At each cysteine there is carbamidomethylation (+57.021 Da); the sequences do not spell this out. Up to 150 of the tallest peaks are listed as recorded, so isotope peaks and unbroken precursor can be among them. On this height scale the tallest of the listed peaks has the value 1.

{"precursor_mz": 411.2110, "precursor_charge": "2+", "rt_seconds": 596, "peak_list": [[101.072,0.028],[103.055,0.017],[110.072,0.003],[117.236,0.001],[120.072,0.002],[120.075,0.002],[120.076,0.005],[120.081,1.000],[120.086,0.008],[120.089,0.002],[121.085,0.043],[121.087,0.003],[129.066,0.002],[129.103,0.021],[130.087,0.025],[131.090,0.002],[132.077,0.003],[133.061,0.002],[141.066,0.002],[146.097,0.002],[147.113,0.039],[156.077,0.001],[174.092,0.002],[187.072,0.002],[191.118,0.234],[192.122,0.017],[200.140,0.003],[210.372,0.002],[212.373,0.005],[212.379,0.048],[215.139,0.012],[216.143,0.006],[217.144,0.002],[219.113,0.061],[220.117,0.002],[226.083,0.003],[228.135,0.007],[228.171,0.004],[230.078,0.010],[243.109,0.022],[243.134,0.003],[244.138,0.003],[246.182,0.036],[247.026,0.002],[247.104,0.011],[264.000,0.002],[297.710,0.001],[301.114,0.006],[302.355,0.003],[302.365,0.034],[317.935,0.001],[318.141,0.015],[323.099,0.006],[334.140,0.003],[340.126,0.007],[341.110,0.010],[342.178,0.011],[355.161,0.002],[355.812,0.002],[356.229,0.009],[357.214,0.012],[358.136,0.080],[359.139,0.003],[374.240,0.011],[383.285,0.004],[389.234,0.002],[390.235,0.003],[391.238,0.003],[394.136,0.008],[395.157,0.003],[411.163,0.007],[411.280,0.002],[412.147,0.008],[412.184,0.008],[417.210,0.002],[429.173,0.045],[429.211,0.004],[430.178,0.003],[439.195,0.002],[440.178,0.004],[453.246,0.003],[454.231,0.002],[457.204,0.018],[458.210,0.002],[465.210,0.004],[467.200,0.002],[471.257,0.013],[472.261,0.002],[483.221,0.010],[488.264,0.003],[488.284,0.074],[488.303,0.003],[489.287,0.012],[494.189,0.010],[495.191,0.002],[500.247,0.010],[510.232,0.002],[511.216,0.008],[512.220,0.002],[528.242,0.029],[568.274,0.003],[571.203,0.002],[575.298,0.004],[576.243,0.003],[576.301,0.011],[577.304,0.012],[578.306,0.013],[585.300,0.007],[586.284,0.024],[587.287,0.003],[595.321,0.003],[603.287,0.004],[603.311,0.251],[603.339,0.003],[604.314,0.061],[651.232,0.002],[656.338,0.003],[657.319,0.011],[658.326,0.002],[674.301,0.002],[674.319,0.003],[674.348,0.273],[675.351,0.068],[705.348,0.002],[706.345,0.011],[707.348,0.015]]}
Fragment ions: y1+ = 147.113, y2+ = 246.182, y3+ = 374.240, y4+ = 488.284, y5+ = 603.311, y6+ = 674.348, b2+ = 219.113, b3+ = 334.140, b5+ = 576.243, y1-H2O+ = 129.103, y1-NH3+ = 130.087, y2-H2O+ = 228.171, y3-H2O+ = 356.229, y3-NH3+ = 357.214, y4-NH3+ = 471.257, y5-H2O+ = 585.300, y5-NH3+ = 586.284, y6-H2O+ = 656.338, y6-NH3+ = 657.319, a2+ = 191.118, AD internal = 187.072, QV-CO internal = 200.140, QV internal = 228.135, DN internal = 230.078, NQ internal = 243.109, ADN internal = 301.114, NQV internal = 342.178, DNQ internal = 358.136, ADNQ internal = 429.173, DNQV internal = 457.204, imm. Q = 101.072, imm. F = 120.081, imm. F isotope = 121.085, y1-NH3+ isotope = 131.090, a2+ isotope = 192.122, b2+ isotope = 220.117, DNQ internal isotope = 359.139, ADNQ internal isotope = 430.178, DNQV internal isotope = 458.210, y4-NH3+ isotope = 472.261, y4+ isotope = 489.287, y5-NH3+ isotope = 587.287, y5+ isotope = 604.314, y6-NH3+ isotope = 658.326, y6+ isotope = 675.351
Interpretation: FADNQVK
Reliability: almost certain, 99%
Elemental formula: C36H56N10O12 | Calculated mass: 820.4079 Da | Explained intensity: 84% | Measured neutral mass: 820.407 Da

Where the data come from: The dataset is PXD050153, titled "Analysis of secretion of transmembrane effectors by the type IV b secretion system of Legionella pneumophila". The origin of the sample is Legionella pneumophila. The study asks how transmembrane-domain effectors of Legionella pneumophila are secreted by the type IVb (Dot/Icm) secretion system. Bacterial crude membranes were separated on a sucrose density gradient into 12 fractions, and fractions were analysed by in-gel digestion and LC-MS/MS to profile effector localisation. Some inner membrane samples were urea-extracted before analysis. The digesting enzyme was trypsin. The peptide ions were fragmented by HCD; the mass spectrometer was Q Exactive.